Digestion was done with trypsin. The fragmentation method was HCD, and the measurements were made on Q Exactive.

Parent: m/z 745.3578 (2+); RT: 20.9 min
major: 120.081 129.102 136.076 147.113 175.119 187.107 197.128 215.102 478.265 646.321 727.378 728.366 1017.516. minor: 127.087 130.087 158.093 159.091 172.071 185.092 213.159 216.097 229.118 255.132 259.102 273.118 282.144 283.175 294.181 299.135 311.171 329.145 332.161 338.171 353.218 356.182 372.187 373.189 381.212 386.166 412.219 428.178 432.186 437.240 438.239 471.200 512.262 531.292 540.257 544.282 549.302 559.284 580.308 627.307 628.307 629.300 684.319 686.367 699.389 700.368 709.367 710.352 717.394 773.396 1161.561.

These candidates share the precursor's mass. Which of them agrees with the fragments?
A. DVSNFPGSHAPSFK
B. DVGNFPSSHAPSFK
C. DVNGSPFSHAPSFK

Option C. b and y ions with a match: 8 for A, 9 for B and 12 for C.

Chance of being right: 99%
Peak assignments: y1 +K 147.11, y2 +F 294.18, y3 +S 381.21, y4 +P 478.27, y5 +A 549.30, y6 +H 686.37, y7 +S 773.40, y9 +PF 1017.52, y11 +GS 1161.56, b2 +DV 215.10, b3 +N 329.15, b4 +G 386.17, y1-18 129.10, y1-17 130.09, y5-18 531.29, y12-18(2+) 629.30, a2 187.11, internal NGS 259.10, internal SPF 332.16, internal PFSHA 540.26, Imm-F 120.08